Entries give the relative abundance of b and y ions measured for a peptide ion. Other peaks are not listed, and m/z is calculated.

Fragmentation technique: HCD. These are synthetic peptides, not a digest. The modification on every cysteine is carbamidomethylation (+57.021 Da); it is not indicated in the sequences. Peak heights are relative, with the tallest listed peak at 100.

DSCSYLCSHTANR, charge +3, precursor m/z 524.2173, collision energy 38
175.12 (24.00) [y1]
203.07 (21.00) [b2]
289.16 (8.00) [y2]
299.66 (13.00) [y5^2]
343.17 (10.00) [y6^2]
360.20 (21.00) [y3]
423.19 (46.00) [y7^2]
461.25 (54.00) [y4]
479.73 (36.01) [y8^2]
561.26 (21.00) [y9^2]
598.31 (35.01) [y5]
604.78 (18.99) [y10^2]
685.34 (73.00) [y6]
845.37 (100.00) [y7]
958.45 (42.99) [y8]
1121.52 (8.00) [y9]

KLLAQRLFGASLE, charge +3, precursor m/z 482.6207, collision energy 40
148.06 (100.00) [y1]
242.19 (6.00) [b2]
261.14 (8.00) [y2]
355.27 (3.00) [b3]
355.74 (2.00) [b6^2]
412.28 (2.00) [b7^2]
485.81 (2.00) [b8^2]
514.32 (4.00) [b9^2]
549.84 (5.00) [b10^2]
593.36 (3.00) [b11^2]
710.47 (1.00) [b6]

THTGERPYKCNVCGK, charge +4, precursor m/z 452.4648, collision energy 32
147.11 (31.01) [y1]
204.13 (35.01) [y2]
232.12 (3.00) [y4^2]
239.11 (97.02) [b2]
340.16 (9.00) [b3]
341.67 (8.00) [b6^2]
364.16 (89.99) [y3]
369.16 (7.00) [y6^2]
427.88 (4.00) [y10^3]
433.20 (12.00) [y7^2]
463.23 (35.01) [y4]
471.73 (11.00) [b8^2]
481.90 (4.00) [b12^3]
489.90 (16.00) [y12^3]
523.58 (100.00) [y13^3]
535.77 (9.00) [b9^2]
554.25 (11.00) [b14^3]
563.26 (40.99) [y9^2]
569.27 (22.00) [y14^3]
577.28 (32.01) [y5]
615.79 (7.00) [b10^2]
641.31 (4.00) [y10^2]
672.81 (6.00) [b11^2]
705.83 (8.00) [y11^2]
734.35 (22.00) [y12^2]
737.31 (18.99) [y6]

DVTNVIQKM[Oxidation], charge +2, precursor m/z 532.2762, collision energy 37
166.05 (100.00) [y1]
215.10 (55.91) [b2]
294.15 (84.77) [y2]
316.15 (15.26) [b3]
422.21 (38.99) [y3]
430.19 (13.56) [b4]
529.26 (11.87) [b5]
535.29 (44.07) [y4]
634.36 (11.87) [y5]
748.40 (8.47) [y6]
849.45 (8.47) [y7]

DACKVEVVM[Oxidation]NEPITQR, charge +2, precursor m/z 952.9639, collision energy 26
175.12 (40.99) [y1]
303.18 (15.00) [y2]
347.10 (56.98) [b3]
404.23 (40.99) [y3]
475.20 (33.01) [b4]
574.27 (89.01) [b5]
614.36 (100.00) [y5]
703.31 (50.98) [b6]
743.40 (12.00) [y6]
779.92 (16.00) [y13^2]
802.38 (54.98) [b7]
857.45 (33.01) [y7]
859.93 (34.01) [y14^2]
895.45 (85.01) [y15^2]
901.44 (50.98) [b8]
1004.48 (77.00) [y8]
1103.55 (77.98) [y9]
1202.62 (43.99) [y10]
1291.57 (37.99) [b11]
1331.66 (85.01) [y11]
1430.73 (37.01) [y12]

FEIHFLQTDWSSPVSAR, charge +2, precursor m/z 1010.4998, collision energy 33
175.12 (21.00) [y1]
246.16 (7.00) [y2]
277.12 (52.00) [b2]
333.19 (17.00) [y3]
390.20 (6.00) [b3]
432.26 (2.00) [y4]
527.26 (98.00) [b4]
529.31 (37.99) [y5]
616.34 (24.00) [y6]
674.33 (79.00) [b5]
703.37 (33.01) [y7]
787.41 (33.01) [b6]
815.90 (60.99) [y14^2]
872.44 (17.00) [y15^2]
889.45 (99.02) [y8]
915.47 (17.00) [b7]
1004.48 (35.01) [y9]
1016.52 (5.00) [b8]
1105.53 (68.02) [y10]
1131.55 (13.00) [b9]
1233.59 (72.02) [y11]
1317.63 (3.00) [b10]
1346.67 (100.00) [y12]
1404.66 (2.00) [b11]
1493.74 (64.01) [y13]
1630.80 (9.00) [y14]

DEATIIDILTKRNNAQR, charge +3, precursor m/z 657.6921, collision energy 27
175.12 (2.00) [y1]
245.08 (62.01) [b2]
316.11 (25.00) [b3]
417.16 (20.00) [b4]
494.28 (4.00) [y8^2]
530.25 (4.00) [b5]
550.82 (4.00) [y9^2]
607.36 (16.00) [y10^2]
643.33 (2.00) [b6]
664.87 (38.99) [y11^2]
721.42 (100.00) [y12^2]
777.96 (60.01) [y13^2]
828.48 (68.02) [y14^2]
864.00 (68.99) [y15^2]

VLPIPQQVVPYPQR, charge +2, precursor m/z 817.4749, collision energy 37
175.12 (9.00) [y1]
213.16 (30.00) [b2]
310.21 (23.00) [b3]
400.23 (17.00) [y3]
563.29 (4.00) [y4]
606.33 (7.00) [y10^2]
660.35 (95.02) [y5]
759.41 (37.99) [y6]
858.48 (26.00) [y7]
986.54 (34.01) [y8]
1114.60 (7.00) [y9]
1211.65 (100.00) [y10]
1324.74 (4.00) [y11]
1421.79 (14.00) [y12]

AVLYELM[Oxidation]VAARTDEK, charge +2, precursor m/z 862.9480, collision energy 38
147.11 (32.01) [y1]
171.11 (100.00) [b2]
276.16 (18.01) [y2]
284.20 (60.01) [b3]
445.24 (6.00) [y8^2]
447.26 (6.00) [b4]
492.23 (7.00) [y4]
576.30 (29.00) [b5]
648.33 (15.00) [y5]
689.39 (5.00) [b6]
719.37 (22.00) [y6]
790.41 (49.00) [y7]
889.47 (40.99) [y8]
1036.51 (16.00) [y9]
1149.59 (13.00) [y10]
1278.64 (8.00) [y11]

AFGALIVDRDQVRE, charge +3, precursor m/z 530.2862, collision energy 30
148.06 (3.00) [y1]
219.11 (8.00) [b2]
276.13 (7.00) [b3]
347.17 (2.00) [b4]
401.71 (6.00) [y6^2]
508.76 (7.00) [y8^2]
531.29 (3.00) [y4]
565.30 (15.00) [y9^2]
621.84 (18.99) [y10^2]
657.36 (9.00) [y11^2]
685.87 (100.00) [y12^2]
759.41 (6.00) [y13^2]

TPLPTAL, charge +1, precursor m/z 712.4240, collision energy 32
132.10 (1.00) [y1]
199.11 (37.99) [b2]
203.14 (6.00) [y2]
304.19 (8.00) [y3]
312.19 (21.00) [b3]
401.24 (100.00) [y4]
409.24 (7.00) [b4]
510.29 (5.00) [b5]
514.32 (11.00) [y5]
581.33 (7.00) [b6]
611.38 (4.00) [y6]